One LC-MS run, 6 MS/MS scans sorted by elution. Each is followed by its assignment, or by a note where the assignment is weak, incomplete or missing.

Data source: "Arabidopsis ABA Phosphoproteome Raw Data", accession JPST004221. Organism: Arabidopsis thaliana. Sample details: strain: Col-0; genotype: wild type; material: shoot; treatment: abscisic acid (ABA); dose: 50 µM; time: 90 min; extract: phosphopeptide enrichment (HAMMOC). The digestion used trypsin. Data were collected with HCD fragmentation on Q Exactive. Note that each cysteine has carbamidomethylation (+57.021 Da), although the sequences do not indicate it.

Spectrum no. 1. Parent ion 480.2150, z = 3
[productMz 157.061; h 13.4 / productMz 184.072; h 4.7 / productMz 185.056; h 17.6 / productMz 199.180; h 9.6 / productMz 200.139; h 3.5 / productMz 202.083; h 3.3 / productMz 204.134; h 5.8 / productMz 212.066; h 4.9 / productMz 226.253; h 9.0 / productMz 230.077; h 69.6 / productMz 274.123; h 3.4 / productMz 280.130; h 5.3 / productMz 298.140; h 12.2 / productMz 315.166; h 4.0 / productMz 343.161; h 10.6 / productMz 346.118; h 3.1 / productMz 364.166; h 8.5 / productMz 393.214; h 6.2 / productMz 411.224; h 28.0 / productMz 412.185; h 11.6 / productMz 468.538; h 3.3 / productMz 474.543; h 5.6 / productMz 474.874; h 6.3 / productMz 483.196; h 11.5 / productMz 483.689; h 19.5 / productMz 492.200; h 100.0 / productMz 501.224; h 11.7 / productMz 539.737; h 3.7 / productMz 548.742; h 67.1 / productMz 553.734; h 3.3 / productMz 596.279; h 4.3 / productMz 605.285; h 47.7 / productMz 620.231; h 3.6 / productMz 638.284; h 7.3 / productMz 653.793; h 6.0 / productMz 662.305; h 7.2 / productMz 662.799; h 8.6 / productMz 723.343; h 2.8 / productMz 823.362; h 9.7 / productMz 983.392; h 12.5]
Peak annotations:
202.083 → a2
204.134 → y2
212.066 → b2-18
230.077 → b2
274.123 → int(IC)
315.166 → a3
343.161 → b3
346.118 → int(CGQ)
364.166 → y3
412.185 → y7^2
474.543 → precursor-17^3
474.874 → precursor-17^3+i
483.689 → y8-17^2
492.200 → y8^2
501.224 → y4
548.742 → y9^2
605.285 → y10^2
638.284 → y5
653.793 → y11-17^2
662.305 → y11^2
823.362 → y7
983.392 → y8
Shortlist: {"N(+0.98)NLICGQHHCGK": 0.55, "NN(+0.98)LICGQHHCGK": 0.45}
Too few site-determining ions to place the modification firmly.

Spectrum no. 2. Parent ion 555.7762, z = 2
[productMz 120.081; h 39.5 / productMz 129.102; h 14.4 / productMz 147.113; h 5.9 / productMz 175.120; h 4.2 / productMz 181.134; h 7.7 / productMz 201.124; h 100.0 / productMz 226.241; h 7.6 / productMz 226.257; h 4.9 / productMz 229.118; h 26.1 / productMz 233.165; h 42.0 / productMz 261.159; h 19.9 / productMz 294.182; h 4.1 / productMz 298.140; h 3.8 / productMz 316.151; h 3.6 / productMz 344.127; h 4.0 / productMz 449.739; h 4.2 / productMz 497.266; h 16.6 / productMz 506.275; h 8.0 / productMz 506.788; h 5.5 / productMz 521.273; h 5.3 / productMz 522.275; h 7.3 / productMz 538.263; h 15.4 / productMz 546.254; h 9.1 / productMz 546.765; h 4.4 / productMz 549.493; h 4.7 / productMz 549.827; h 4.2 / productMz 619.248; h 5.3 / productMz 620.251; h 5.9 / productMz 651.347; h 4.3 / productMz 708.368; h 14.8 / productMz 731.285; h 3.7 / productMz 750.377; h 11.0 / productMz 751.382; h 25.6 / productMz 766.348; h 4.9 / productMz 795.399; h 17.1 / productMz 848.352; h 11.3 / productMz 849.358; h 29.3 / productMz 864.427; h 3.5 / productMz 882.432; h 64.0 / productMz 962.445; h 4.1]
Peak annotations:
129.102 → y1-18
147.113 → y1
201.124 → a2
229.118 → b2
261.159 → y2
298.140 → b3-18
316.151 → b3
538.263 → y4
546.765 → precursor-18^2
651.347 → y5
708.368 → y6
795.399 → y7
864.427 → y8-18
882.432 → y8
Shortlist: {"DISSGLSW(+3.99)NK": 0.90}
Modifications: oxidation to kynurenine on W8
Monoisotopic mass: 1109.5353 Da
Order not fixed by the main ion series: D1-I2, S7-W8

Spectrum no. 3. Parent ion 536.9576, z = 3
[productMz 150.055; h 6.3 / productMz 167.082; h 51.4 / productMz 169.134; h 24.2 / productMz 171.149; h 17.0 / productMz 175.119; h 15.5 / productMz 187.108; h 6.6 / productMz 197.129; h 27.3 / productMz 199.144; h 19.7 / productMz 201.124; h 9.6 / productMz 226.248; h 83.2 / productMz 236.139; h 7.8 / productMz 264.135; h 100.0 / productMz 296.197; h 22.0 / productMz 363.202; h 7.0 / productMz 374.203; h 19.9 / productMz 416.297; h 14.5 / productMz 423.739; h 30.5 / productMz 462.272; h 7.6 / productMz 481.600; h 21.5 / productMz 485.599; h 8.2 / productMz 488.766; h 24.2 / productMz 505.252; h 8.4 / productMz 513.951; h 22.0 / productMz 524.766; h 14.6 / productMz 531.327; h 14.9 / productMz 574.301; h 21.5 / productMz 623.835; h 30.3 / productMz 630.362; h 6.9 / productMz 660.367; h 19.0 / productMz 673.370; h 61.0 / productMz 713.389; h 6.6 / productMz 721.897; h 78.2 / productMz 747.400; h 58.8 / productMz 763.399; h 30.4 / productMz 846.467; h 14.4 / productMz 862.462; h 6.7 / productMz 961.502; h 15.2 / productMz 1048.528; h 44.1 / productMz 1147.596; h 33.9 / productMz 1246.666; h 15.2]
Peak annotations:
167.082 → b2
169.134 → int(PV-28)
171.149 → int(VV-28)
175.119 → y1
187.108 → int(VS)
197.129 → int(PV)
199.144 → int(VV)
236.139 → a3
264.135 → b3
296.197 → int(PVV)
363.202 → b4
374.203 → y6^2
416.297 → y3
423.739 → y7^2
462.272 → b5
481.600 → y13^3
513.951 → y14^3
524.766 → y9^2
531.327 → y4
574.301 → y10^2
623.835 → y11^2
630.362 → b7-18
660.367 → y5
673.370 → y12^2
713.389 → y13-17^2
721.897 → y13^2
747.400 → y6
763.399 → b8
846.467 → y7
862.462 → b9
961.502 → y8
1048.528 → y9
1147.596 → y10
1246.666 → y11
Shortlist: {"S(-18.01)PPVVVSDVSEDKLR": 0.90}
Modifications: dehydration on S1
Monoisotopic mass: 1607.8519 Da
Order not fixed by the main ion series: K13-L14

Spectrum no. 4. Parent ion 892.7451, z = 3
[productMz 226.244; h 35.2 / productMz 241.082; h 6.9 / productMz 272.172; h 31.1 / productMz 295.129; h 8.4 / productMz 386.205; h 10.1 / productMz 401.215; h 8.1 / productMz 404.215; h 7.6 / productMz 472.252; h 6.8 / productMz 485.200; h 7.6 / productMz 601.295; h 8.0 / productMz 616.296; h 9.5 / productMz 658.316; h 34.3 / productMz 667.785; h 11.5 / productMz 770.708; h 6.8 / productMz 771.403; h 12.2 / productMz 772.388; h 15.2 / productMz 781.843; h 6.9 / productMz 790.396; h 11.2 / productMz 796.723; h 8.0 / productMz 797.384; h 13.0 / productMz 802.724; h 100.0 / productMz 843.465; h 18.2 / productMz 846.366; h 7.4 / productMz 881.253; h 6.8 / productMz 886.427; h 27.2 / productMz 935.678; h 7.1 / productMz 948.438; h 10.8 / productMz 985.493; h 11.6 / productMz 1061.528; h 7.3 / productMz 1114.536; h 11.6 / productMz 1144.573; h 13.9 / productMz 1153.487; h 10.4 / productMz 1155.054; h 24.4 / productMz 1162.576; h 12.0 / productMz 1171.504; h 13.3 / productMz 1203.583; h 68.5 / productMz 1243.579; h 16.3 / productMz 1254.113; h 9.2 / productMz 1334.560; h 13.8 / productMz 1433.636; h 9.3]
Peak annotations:
272.172 → y2
386.205 → y7^2
401.215 → y3
472.252 → y4
601.295 → y5
658.316 → y6
667.785 → b11^2
771.403 → y7
781.843 → b13^2
846.366 → b14^2
886.427 → y8
985.493 → y9
1114.536 → y10
1153.487 → b10-18
1171.504 → b10
1243.579 → y11
1334.560 → b11
1433.636 → b12
Shortlist: {"AW(+3.99)QHEEADSLYVEEVDIGEAEPR": 0.75}

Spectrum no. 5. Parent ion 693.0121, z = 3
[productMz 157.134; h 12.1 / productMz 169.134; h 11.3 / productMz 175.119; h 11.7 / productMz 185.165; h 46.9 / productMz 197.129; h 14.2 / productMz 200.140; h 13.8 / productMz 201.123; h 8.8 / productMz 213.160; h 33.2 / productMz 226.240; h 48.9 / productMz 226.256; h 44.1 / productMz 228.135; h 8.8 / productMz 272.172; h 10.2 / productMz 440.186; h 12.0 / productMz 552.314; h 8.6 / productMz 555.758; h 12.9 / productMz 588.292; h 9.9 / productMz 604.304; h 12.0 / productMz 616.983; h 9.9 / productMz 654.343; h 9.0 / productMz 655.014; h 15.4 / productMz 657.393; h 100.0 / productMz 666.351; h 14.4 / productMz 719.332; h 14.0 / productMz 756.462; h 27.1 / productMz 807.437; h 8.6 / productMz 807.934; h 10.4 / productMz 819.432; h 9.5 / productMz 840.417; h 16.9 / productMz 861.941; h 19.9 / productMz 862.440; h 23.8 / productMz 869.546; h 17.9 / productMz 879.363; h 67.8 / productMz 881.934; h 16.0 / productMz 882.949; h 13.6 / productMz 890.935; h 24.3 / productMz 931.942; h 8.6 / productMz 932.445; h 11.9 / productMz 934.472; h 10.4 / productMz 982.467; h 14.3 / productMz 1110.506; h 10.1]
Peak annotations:
185.165 → a2
213.160 → b2
657.393 → y6
756.462 → y7
819.432 → y17-98^2
869.546 → y8
982.467 → y19^2
1110.506 → b12-98
Shortlist: {"IVEAS(+79.97)SGN(+0.98)GSPQLVPLNSVK": 0.65}

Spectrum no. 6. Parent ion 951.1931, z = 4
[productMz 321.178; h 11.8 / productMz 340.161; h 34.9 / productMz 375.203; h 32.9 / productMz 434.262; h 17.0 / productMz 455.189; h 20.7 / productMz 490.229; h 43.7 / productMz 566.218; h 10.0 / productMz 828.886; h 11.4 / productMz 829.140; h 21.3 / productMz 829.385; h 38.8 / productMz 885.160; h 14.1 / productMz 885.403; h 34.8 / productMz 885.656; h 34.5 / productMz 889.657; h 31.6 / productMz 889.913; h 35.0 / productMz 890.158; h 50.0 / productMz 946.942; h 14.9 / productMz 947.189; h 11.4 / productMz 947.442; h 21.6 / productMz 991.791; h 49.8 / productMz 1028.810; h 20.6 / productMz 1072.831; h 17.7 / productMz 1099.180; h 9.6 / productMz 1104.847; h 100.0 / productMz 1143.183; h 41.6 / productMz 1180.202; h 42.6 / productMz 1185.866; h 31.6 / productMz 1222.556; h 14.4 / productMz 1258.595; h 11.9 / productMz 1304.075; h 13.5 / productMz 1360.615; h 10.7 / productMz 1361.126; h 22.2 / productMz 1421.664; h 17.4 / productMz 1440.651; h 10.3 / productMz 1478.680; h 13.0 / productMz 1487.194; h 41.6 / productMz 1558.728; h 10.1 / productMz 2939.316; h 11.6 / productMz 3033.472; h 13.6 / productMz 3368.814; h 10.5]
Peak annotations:
321.178 → y3
340.161 → int(PNQ)
375.203 → b3
434.262 → y4
455.189 → int(QDPN)
490.229 → b4
829.385 → b7
889.657 → y29^4
889.913 → y29^4+i
890.158 → y29^4+2i
946.942 → precursor-17^4
947.189 → precursor-17^4+i
947.442 → precursor-17^4+2i
991.791 → y24^3
1104.847 → y27^3
1143.183 → y28^3
1185.866 → y29^3
1222.556 → y19^2
1258.595 → y10
1304.075 → y20^2
1360.615 → y21^2
1361.126 → y21^2+i
1421.664 → y11
1478.680 → y24-17^2
1487.194 → y24^2
1558.728 → y12
Shortlist: {"FVQDPNQPGVLYNHDNEYLHYQDDW(+3.99)YILSSK": 0.35}